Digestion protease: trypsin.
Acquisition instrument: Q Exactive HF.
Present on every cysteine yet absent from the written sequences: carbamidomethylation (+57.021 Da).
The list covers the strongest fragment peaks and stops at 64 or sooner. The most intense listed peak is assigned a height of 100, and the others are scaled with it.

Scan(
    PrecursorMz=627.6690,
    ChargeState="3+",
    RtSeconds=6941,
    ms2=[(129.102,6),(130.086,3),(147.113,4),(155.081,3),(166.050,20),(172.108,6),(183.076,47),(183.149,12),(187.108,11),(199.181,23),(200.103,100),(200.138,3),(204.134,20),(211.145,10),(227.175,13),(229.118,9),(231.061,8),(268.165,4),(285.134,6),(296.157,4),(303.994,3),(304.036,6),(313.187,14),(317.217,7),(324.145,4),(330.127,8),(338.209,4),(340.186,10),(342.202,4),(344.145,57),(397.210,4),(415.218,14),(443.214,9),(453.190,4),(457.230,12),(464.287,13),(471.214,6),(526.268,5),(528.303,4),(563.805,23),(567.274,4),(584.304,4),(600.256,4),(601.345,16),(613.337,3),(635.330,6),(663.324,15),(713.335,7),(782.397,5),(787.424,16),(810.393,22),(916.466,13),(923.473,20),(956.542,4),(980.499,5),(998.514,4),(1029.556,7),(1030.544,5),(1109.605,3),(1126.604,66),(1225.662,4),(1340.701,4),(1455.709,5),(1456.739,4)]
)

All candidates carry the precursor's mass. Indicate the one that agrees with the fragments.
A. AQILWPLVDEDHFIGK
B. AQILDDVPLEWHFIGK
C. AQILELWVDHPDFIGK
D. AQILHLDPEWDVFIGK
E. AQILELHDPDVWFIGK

Candidate B, AQILDDVPLEWHFIGK. Looking at matched b and y ions, we get 9 for A, 15 for B, 7 for C, 7 for D and 7 for E.

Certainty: near certain
Peak annotations: 129.102 -> y1-H2O, 130.086 -> y1-NH3, 147.113 -> y1, 172.108 -> a2, 183.076 -> b2-NH3, 183.149 -> internal PL-CO, 187.108 -> y2-NH3, 199.181 -> internal IL-CO, 200.103 -> b2, 204.134 -> y2, 211.145 -> internal PL, 227.175 -> internal IL, 229.118 -> internal LD, 231.061 -> internal DD, 285.134 -> internal HF, 296.157 -> b3-NH3, 313.187 -> b3, 317.217 -> y3, 324.145 -> internal WH, 330.127 -> internal DDV, 340.186 -> internal PLE, 342.202 -> internal ILD, 344.145 -> internal LDD, 443.214 -> internal LDDV, 453.190 -> internal EWH, 457.230 -> internal ILDD, 464.287 -> y4, 471.214 -> internal WHF, 526.268 -> internal PLEW, 563.805 -> y9++, 600.256 -> internal EWHF, 601.345 -> y5, 613.337 -> y10++, 663.324 -> internal PLEWH, 787.424 -> y6, 810.393 -> internal PLEWHF, 916.466 -> y7, 1029.556 -> y8, 1126.604 -> y9, 1225.662 -> y10, 1340.701 -> y11